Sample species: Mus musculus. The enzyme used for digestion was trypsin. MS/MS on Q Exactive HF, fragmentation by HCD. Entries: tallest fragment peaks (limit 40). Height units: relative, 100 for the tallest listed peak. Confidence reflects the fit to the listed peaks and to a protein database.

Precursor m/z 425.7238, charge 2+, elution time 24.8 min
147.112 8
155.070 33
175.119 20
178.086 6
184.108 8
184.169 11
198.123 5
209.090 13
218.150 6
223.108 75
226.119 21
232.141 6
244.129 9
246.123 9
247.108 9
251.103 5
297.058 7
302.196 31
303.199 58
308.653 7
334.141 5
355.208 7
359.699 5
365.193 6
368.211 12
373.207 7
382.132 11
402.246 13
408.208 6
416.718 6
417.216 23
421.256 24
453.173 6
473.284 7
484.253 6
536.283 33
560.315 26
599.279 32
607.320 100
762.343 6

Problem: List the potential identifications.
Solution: DKADFVR, probability 0.99

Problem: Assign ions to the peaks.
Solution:
- y1, 175.119
- b2-18, 226.119
- b2, 244.129
- ADF internal, 334.141
- y6-17^2+, 359.699
- y6^2+, 368.211
- precursor-18^2+, 416.718
- y3, 421.256
- y4, 536.283
- y5, 607.320

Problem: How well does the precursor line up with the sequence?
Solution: The expected m/z is 425.7245, making the error -1.7 ppm.